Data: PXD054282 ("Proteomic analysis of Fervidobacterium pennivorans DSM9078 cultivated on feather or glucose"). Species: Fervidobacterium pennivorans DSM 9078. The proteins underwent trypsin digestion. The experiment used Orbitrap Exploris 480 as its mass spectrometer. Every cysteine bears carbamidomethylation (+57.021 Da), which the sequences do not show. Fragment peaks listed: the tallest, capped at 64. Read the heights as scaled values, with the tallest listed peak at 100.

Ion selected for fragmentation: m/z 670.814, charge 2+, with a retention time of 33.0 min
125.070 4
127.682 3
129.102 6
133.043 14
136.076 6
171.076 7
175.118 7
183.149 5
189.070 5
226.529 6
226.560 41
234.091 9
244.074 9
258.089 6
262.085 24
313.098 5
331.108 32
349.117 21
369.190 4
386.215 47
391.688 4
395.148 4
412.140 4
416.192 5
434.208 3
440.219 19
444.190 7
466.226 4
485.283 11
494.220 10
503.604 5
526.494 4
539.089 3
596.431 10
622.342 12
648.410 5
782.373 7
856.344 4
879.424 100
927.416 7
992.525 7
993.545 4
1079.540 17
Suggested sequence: CTSLPCHVPGGR, confident, 99%
Modified residues: only the fixed ones | Chemical formula: C54H89N19O17S2 | Calculated monoisotopic mass: 1339.6125 Da | Intensity explained: 71% | Backbone bonds with an ion: 8 of 11 | Protein match: NADH-quinone oxidoreductase, E subunit (Ferpe_1117, H9UCH5) | Measured neutral mass: 1339.613 Da | Order not shown by the fragments: C1-T2, P9-G11
Fragment ions:
y1: 175.118
y4: 386.215
y5: 485.283
y6: 622.342
y7: 782.373
y7(2+): 391.688
y8: 879.424
y8(2+): 440.219
y10: 1079.540
b2: 262.085
b3: 349.117
b7: 856.344
y4-NH3: 369.190
b2-H2O: 244.074
b3-H2O: 331.108
b4-H2O: 444.190
a1: 133.043
a2: 234.091
PC internal: 258.089
PCH internal: 395.148
PCHV internal: 494.220